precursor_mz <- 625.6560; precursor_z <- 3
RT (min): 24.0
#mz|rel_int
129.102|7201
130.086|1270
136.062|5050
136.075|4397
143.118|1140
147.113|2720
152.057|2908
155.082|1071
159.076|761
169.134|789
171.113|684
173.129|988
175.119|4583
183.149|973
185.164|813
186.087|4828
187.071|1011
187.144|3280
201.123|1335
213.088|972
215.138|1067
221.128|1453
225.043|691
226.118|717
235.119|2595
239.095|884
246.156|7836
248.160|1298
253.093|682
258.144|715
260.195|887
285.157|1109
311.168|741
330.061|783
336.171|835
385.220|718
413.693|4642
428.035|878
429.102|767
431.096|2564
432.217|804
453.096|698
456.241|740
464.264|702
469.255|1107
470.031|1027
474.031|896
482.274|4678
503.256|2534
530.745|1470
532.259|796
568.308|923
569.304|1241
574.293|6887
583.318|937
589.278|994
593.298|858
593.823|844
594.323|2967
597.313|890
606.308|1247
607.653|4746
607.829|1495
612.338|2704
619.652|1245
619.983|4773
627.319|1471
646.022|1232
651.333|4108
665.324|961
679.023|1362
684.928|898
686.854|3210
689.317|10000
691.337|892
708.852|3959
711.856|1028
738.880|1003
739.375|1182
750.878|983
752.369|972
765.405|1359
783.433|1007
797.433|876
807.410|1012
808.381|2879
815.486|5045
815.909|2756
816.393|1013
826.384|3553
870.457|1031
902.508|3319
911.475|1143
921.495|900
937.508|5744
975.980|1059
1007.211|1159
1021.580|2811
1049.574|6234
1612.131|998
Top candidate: RLIFLGDSFHDAAGEAR
P(correct): 99%
Monoisotopic mass: 1873.9435 Da
Cleavages seen: 10 of 16
Peaks accounted for: y1 (175.119) | y2 (246.156) | y8²⁺ (413.693) | y4 (432.217) | y5 (503.256) | y10²⁺ (530.745) | y6 (574.293) | b10²⁺ (593.823) | parent-H2O³⁺ (619.652) | parent-NH3³⁺ (619.983) | b11²⁺ (651.333) | b12²⁺ (686.854) | y7 (689.317) | b14²⁺ (750.878) | b7 (815.486) | y8 (826.384) | b8 (902.508) | a9 (1021.580) | b9 (1049.574)

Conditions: Sampled organism(s): Caulobacter vibrioides NA1000. Sample conditions: strain: NA1000; material: cells; genotype: wild type; time: exponential phase; medium: PYE; extract: SCX fraction, IMAC phosphopeptide enrichment. Protease for the digest: trypsin. Measured on Q Exactive (HCD).